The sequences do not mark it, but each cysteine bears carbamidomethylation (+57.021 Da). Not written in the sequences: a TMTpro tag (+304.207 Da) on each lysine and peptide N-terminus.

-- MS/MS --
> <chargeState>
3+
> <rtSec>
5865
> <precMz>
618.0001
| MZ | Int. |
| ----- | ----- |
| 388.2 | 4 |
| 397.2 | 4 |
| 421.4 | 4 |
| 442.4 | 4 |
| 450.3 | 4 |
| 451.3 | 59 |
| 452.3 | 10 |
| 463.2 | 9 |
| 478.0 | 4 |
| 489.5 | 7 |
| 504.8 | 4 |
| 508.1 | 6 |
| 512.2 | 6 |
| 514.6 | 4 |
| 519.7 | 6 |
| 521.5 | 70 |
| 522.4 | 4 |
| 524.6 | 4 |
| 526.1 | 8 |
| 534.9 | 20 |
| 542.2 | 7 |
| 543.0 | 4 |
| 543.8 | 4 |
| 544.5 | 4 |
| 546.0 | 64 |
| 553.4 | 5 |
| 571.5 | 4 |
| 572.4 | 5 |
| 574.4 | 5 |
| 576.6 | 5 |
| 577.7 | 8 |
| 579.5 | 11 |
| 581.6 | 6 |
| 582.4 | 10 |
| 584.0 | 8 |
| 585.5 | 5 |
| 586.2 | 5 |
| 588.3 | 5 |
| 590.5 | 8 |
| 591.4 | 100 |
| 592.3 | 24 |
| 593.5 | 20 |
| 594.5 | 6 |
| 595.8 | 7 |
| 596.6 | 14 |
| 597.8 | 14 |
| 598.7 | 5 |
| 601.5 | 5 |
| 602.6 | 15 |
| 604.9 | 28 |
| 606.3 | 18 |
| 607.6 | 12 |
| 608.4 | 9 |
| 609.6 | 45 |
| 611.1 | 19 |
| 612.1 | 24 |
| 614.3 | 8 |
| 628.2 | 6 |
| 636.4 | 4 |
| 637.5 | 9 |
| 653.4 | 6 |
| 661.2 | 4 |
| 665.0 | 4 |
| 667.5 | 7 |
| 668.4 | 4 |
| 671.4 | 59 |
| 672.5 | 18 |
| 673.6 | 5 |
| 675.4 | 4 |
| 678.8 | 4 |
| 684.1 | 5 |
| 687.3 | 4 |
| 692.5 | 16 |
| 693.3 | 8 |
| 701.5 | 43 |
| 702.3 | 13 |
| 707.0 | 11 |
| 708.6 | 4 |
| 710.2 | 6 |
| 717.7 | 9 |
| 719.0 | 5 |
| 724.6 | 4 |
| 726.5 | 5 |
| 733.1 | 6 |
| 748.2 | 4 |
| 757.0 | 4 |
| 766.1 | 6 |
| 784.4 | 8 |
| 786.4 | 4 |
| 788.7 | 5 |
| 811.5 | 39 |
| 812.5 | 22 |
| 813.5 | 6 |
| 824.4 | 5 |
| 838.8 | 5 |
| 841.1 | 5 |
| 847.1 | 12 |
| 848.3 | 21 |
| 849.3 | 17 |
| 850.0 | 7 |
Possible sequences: {"YQTNPCIGYK": "99%"}
Modifications: only the fixed ones; Elemental formula: C71[13C]14H132N16[15N]4O23S; Error: -3.3 ppm; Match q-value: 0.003; From protein: Integrin beta-5 (ITGB5, P18084); Species: Homo sapiens; Observed mass: 1850.978 Da; Order not fixed by the main ion series: Y1-N4, P5-C6
Matched peaks:
- 451.3: y1
- 614.3: y2
- 671.4: y3
- 521.5: y6++
- 811.5: b4
- 534.9: b6++
- 591.4: b7++
- 701.5: b9++
- 612.1: p-H2O+++
- 452.3: y1 isotope
- 672.5: y3 isotope
- 812.5: b4 isotope

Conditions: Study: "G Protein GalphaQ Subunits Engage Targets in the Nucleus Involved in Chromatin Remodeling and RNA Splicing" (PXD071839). The sample derives from Homo sapiens. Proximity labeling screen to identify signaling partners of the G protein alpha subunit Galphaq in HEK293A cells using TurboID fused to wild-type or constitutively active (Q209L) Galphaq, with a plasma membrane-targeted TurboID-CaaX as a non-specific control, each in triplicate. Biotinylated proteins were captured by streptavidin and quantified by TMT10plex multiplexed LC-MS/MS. The sample: strain: HEK293A; material: cells; extract: streptavidin pulldown of biotinylated proteins; multiplexed conditions: Galphaq(Q209L)-TurboID, Galphaq(wild type)-TurboID, TurboID-CaaX control. enzyme=trypsin. Fragment spectra were generated by CID and measured on Orbitrap Fusion. Fragment m/z values are accurate only to about 0.5.